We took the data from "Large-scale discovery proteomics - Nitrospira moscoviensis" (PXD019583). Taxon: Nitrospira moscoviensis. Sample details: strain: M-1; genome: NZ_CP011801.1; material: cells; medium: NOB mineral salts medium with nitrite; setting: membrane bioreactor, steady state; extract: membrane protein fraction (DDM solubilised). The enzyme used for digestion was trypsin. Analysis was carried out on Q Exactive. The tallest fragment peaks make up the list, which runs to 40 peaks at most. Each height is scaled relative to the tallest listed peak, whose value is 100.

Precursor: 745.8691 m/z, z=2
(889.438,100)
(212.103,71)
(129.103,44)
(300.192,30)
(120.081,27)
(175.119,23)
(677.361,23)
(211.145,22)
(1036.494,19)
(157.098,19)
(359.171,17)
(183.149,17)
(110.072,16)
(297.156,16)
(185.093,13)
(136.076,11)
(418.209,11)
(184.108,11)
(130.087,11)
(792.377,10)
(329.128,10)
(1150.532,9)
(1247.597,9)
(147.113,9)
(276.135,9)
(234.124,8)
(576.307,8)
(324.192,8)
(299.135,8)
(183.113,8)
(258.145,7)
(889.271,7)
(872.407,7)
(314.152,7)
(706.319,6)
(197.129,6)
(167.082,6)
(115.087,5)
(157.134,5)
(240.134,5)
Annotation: y1 +R at 175.119, y5 at 576.307, y6 +T at 677.361, y7 +D at 792.377, y8 +P at 889.438, y9 +F at 1036.494, y10 +N at 1150.532, y11 +P at 1247.597, b2 +GV at 157.098, y3-NH3 at 359.171, y8-NH3 at 872.407, a2 at 129.103, SP-H2O internal at 167.082, PN-CO internal at 184.108, SP internal at 185.093, PN internal at 212.103, SPN internal at 299.135, imm. F at 120.081
Candidates:
  GVSPNFPDTSLSNR (prob. 99%)
Molecular formula: C63H99N19O23
Matched intensity: 64%
Bonds covered: 9 of 13
Cleavage: one end was not made by the enzyme